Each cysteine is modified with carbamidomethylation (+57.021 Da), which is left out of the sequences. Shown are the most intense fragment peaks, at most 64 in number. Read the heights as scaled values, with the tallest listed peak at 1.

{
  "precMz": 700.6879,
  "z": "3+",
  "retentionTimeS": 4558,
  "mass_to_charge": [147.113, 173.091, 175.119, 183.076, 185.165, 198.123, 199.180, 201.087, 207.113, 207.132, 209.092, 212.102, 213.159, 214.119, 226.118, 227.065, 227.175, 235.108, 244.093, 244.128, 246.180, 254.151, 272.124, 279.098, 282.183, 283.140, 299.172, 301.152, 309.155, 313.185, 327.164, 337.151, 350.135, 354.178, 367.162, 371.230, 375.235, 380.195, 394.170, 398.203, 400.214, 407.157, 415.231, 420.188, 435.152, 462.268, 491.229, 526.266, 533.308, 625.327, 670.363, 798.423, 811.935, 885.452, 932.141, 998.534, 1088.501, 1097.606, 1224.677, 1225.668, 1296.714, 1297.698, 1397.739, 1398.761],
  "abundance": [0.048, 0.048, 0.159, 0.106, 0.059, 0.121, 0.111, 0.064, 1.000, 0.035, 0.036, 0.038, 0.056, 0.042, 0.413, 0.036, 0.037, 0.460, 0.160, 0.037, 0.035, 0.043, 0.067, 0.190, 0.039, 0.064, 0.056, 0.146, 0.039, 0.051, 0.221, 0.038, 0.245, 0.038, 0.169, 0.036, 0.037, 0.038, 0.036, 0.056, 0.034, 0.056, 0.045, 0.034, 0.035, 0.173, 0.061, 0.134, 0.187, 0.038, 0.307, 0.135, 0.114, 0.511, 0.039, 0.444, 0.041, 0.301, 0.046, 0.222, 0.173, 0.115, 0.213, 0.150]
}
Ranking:
  AYDQPQTAQVLSQHASSIR: 99%
PTMs: none
Formula: C89H142N28O31
Calculated monoisotopic mass: 2099.0396 Da
Error: +1.1 ppm
Matched intensity: 79%
Bonds covered: 15 of 18
Order not fixed by the main ion series: A1-Y2, P5-Q6, S17-I18
Explained peaks:
y(1) 175.119
y(3) 375.235
y(4) 462.268
y(5) 533.308
y(6) 670.363
y(7) 798.423
y(8) 885.452
y(9) 998.534
y(10) 1097.606
y(11) 1225.668
y(12) 1296.714
y(13) 1397.739
y(15)++ 811.935
b(2) 235.108
b(3) 350.135
a(2) 207.113
int(TA) 173.091
int(VL-CO) 185.165
int(QP-CO) 198.123
int(VL) 213.159
int(QP) 226.118
int(DQ) 244.093
int(YD) 279.098
int(QTA-H2O) 283.140
int(AQV) 299.172
int(QTA) 301.152
int(PQT-H2O) 309.155
int(PQT) 327.164
int(QPQ) 354.178
int(PQTA) 398.203
int(YDQ) 407.157
int(PQTAQ) 526.266
int(PQTAQV) 625.327

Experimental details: Sample origin: Glycine max. Sample conditions: material: leaf; setting: growth chamber, vermiculite; time: 28 days after planting. The sample was digested using trypsin. Note that the instrument was Q Exactive HF.